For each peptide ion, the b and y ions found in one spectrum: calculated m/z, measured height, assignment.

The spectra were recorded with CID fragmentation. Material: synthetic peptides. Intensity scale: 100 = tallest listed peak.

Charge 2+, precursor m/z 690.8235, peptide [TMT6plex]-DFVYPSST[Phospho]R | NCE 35
345.197, 8 b1;
492.266, 3 b2;
530.197, 3 y4;
591.334, 13 b3;
627.250, 100 y5;
754.397, 19 b4;
790.313, 7 y6;
851.450, 1 b5;
889.382, 1 y7;
938.482, 5 b6;
1025.514, 2 b7;
1036.450, 7 y8;
1206.528, 4 b8

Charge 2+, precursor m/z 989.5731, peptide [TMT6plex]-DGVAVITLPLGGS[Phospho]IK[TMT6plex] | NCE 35
345.197, 28 b1;
376.276, 100 y1;
402.219, 6 b2;
489.360, 34 y2;
490.773, 14 y7^2;
501.287, 16 b3;
547.315, 3 y8^2;
572.324, 37 b4;
597.838, 3 y9^2;
654.380, 8 y10^2;
656.358, 8 y3;
671.393, 64 b5;
703.915, 7 y11^2;
713.380, 12 y4;
739.433, 9 y12^2;
770.401, 16 y5;
784.477, 78 b6;
788.967, 13 y13^2;
817.478, 16 y14^2;
883.485, 70 y6;
885.524, 72 b7;
980.538, 47 y7;
998.608, 57 b8;
1093.622, 17 y8;
1095.661, 15 b9;
1194.670, 35 y9;
1208.745, 26 b10;
1265.767, 8 b11;
1307.754, 19 y10;
1322.788, 12 b12;
1406.822, 10 y11;
1477.859, 9 y12;
1489.786, 7 b13;
1576.928, 3 y13;
1602.870, 32 b14;
1633.949, 14 y14

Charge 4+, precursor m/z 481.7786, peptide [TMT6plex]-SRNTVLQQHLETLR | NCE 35
175.119, 5 y1;
237.155, 3 b2^2;
288.203, 6 y2;
294.177, 3 b3^2;
316.192, 3 y5^2;
317.202, 1 b1;
342.189, 3 y8^3;
344.701, 2 b4^2;
379.884, 3 y9^3;
384.722, 15 y6^2;
389.251, 15 y3;
394.235, 8 b5^2;
412.907, 2 y10^3;
431.912, 44 b9^3;
446.589, 2 y11^3;
448.751, 6 y7^2;
450.777, 18 b6^2;
469.607, 20 b10^3;
473.303, 28 b2;
512.780, 11 y8^2;
514.806, 19 b7^2;
518.293, 53 y4;
536.637, 2 y13^3;
546.304, 16 b12^3;
569.322, 13 y9^2;
578.835, 100 b8^2;
583.998, 7 b13^3;
587.346, 4 b3;
618.857, 2 y10^2;
631.377, 46 y5;
647.365, 35 b9^2;
669.380, 2 y11^2;
703.907, 1 b10^2;
726.402, 1 y12^2;
768.436, 8 y6;
896.495, 1 y7;
900.546, 1 b6;
1028.605, 2 b7

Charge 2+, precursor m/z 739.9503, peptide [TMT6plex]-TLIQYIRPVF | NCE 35
331.218, 14 b1;
362.207, 6 y3;
444.302, 25 b2;
518.309, 14 y4;
557.386, 28 b3;
559.350, 100 b7^2;
574.845, 3 y9^2;
607.877, 8 b8^2;
631.393, 12 y5;
657.411, 55 b9^2;
685.445, 36 b4;
794.456, 16 y6;
848.508, 31 b5;
922.515, 32 y7;
961.592, 24 b6;
1035.599, 30 y8;
1117.693, 8 b7;
1148.683, 26 y9

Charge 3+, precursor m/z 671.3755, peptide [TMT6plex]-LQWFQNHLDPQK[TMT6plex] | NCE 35
301.197, 3 y3^2;
343.254, 2 b1;
376.276, 7 y1;
471.313, 3 b2;
483.782, 4 y6^2;
504.334, 2 y2;
540.804, 3 y7^2;
601.387, 100 y3;
648.856, 20 b8^2;
657.392, 3 b3;
706.370, 82 b9^2;
716.414, 28 y4;
804.461, 5 b4;
818.925, 3 b11^2;
829.498, 11 y5;
835.436, 1 y11^2;
932.519, 7 b5;
966.557, 1 y6;
1046.562, 10 b6;
1183.621, 1 b7;
1411.732, 1 b9

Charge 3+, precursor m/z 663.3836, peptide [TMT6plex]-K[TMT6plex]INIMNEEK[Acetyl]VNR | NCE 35
279.672, 8 y4^2;
289.162, 3 y2;
294.218, 15 b1^2;
350.760, 16 b2^2;
388.230, 7 y3;
407.781, 100 b3^2;
408.714, 29 y6^2;
464.323, 54 b4^2;
465.736, 17 y7^2;
529.843, 47 b5^2;
531.256, 20 y8^2;
558.336, 30 y4;
586.865, 16 b6^2;
587.428, 60 b1;
644.819, 7 y10^2;
651.386, 40 b7^2;
687.378, 21 y5;
700.512, 5 b2;
701.361, 4 y11^2;
715.908, 13 b8^2;
800.960, 11 b9^2;
814.555, 6 b3;
816.421, 17 y6;
907.516, 30 b11^2;
927.639, 4 b4;
930.464, 28 y7;
1058.680, 2 b5;
1061.504, 15 y8;
1172.723, 4 b6;
1174.589, 5 y9;
1288.631, 2 y10;
1301.765, 2 b7

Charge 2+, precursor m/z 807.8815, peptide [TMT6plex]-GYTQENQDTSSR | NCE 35
287.192, 5 b1;
349.183, 2 y3;
450.255, 80 b2;
551.303, 7 b3;
565.258, 5 y5;
679.361, 18 b4;
693.316, 4 y6;
922.447, 10 b6;
936.402, 5 y8;
1050.505, 8 b7;
1064.460, 7 y9;
1165.532, 100 b8;
1266.580, 5 b9;
1328.571, 6 y11;
1353.612, 4 b10;
1440.644, 7 b11

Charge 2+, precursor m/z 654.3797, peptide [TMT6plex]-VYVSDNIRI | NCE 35
288.203, 3 y2;
329.239, 23 b1;
401.287, 3 y3;
408.732, 8 y7^2;
490.264, 2 y8^2;
492.302, 20 b2;
515.330, 90 y4;
588.832, 67 b8^2;
591.370, 23 b3;
630.357, 11 y5;
678.402, 8 b4;
717.389, 15 y6;
793.429, 100 b5;
816.457, 15 y7;
907.472, 23 b6;
979.521, 46 y8;
1020.556, 11 b7

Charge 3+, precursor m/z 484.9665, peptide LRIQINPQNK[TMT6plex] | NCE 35
245.663, 1 y2^2;
270.192, 2 b2;
309.692, 1 y3^2;
312.713, 1 b5^2;
358.219, 100 y4^2;
369.735, 8 b6^2;
376.276, 20 y1;
415.240, 20 y5^2;
418.261, 6 b7^2;
471.782, 10 y6^2;
490.319, 21 y2;
511.335, 4 b4;
535.811, 1 y7^2;
539.312, 16 b9^2;
592.353, 5 y8^2;
618.377, 4 y3;
624.419, 13 b5;
715.430, 9 y4;
738.462, 63 b6

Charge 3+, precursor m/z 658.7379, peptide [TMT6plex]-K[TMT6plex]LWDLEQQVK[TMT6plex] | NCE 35
294.218, 3 b1^2;
350.760, 6 b2^2;
376.276, 34 y1;
430.756, 1 y5^2;
443.799, 9 b3^2;
475.344, 30 y2;
501.313, 100 b4^2;
557.855, 15 b5^2;
587.428, 19 b1;
603.403, 19 y3;
622.376, 59 b6^2;
637.851, 4 y8^2;
686.405, 27 b7^2;
700.512, 3 b2;
731.461, 20 y4;
750.435, 51 b8^2;
799.969, 15 b9^2;
860.504, 9 y5;
886.591, 2 b3;
973.588, 27 y6;
1001.618, 5 b4;
1088.615, 5 y7;
1114.703, 2 b5;
1243.745, 4 b6;
1274.694, 1 y8;
1371.804, 2 b7;
1387.778, 1 y9